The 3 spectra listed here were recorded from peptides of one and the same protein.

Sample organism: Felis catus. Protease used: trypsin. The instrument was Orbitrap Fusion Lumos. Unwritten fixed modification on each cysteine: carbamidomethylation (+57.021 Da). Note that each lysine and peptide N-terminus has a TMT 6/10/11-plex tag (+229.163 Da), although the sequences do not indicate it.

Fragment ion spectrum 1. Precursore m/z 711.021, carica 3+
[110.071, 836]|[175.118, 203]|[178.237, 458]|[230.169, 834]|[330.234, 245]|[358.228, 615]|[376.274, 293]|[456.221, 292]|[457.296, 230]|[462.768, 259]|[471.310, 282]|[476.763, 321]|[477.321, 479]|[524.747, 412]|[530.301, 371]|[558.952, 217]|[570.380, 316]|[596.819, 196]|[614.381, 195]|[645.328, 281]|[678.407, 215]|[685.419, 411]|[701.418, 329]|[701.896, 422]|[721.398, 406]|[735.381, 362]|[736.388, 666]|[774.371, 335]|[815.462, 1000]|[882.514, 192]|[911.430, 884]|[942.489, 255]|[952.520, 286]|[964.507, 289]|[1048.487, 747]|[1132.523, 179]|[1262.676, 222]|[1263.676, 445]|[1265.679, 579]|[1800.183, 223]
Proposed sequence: QLVMNHMHHEDQQVR
P(correct): 0.99
Peak annotations: 110.071 is immonium H; 175.118 is y1; 230.169 is cleaved tag; 330.234 is a1; 358.228 is b1; 456.221 is y7++; 471.310 is b2; 476.763 is b6++; 524.747 is y8++; 530.301 is y4; 570.380 is b3; 645.328 is y5; 701.418 is b4; 774.371 is y6; 815.462 is b5; 911.430 is y7; 952.520 is b6; 1048.487 is y8

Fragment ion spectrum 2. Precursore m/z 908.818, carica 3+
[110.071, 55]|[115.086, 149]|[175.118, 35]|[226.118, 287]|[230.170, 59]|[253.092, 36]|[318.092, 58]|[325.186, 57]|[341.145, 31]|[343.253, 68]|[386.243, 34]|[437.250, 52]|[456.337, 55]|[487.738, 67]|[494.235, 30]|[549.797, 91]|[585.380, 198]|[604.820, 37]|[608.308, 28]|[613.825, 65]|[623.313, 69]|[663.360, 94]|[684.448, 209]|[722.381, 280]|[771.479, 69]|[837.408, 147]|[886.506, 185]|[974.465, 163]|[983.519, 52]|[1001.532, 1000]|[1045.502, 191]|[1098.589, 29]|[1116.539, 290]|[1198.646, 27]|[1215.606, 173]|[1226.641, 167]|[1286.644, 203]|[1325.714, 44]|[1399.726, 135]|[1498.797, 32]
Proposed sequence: LLEVSDDPQVLAVAAHDVGEYVR
P(correct): 0.99
Peak annotations: 110.071 is immonium H; 175.118 is y1; 226.118 is PQ internal; 230.170 is cleaved tag; 253.092 is HD internal; 318.092 is SDD internal; 325.186 is PQV internal; 341.145 is DPQ internal; 343.253 is b1; 437.250 is y3; 456.337 is b2; 487.738 is y8++; 585.380 is b3; 608.308 is y11++; 623.313 is y5; 684.448 is b4; 722.381 is y6; 771.479 is b5; 837.408 is y7; 886.506 is b6; 974.465 is y8; 983.519 is b7-H2O; 1001.532 is b7; 1045.502 is y9; 1098.589 is b8; 1116.539 is y10; 1198.646 is a9; 1215.606 is y11; 1226.641 is b9; 1286.644 is y12; 1325.714 is b10; 1399.726 is y13; 1498.797 is y14

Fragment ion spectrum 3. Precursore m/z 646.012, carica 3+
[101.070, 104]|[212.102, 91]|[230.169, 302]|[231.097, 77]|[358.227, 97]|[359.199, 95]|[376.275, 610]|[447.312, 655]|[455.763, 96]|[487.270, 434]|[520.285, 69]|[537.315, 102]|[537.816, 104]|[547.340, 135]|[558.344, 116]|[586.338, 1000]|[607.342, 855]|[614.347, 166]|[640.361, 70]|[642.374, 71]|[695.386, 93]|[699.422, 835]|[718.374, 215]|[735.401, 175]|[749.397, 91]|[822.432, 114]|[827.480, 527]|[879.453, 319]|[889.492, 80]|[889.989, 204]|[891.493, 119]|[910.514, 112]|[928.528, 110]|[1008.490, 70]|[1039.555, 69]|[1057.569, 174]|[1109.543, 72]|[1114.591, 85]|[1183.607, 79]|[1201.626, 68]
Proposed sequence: QEVLQTEGSQCAK
P(correct): 0.99
Peak annotations: 101.070 is immonium Q; 230.169 is cleaved tag; 231.097 is TE internal; 358.227 is b1; 376.275 is y1; 447.312 is y2; 487.270 is b2; 558.344 is a3; 586.338 is b3; 607.342 is y3; 699.422 is b4; 718.374 is y4-NH3; 735.401 is y4; 822.432 is y5; 827.480 is b5; 879.453 is y6; 910.514 is b6-H2O; 928.528 is b6; 1008.490 is y7; 1039.555 is b7-H2O; 1057.569 is b7; 1109.543 is y8; 1114.591 is b8; 1183.607 is b9-H2O; 1201.626 is b9

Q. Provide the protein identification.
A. V-type proton ATPase subunit H (ATP6V1H, A0ABI7XEG8).

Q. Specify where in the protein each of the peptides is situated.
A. QEVLQTEGSQCAK (63-75), LLEVSDDPQVLAVAAHDVGEYVR (397-419), QLVMNHMHHEDQQVR (435-449).

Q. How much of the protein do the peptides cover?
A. The protein has 483 residues and they cover 51 of them (11%).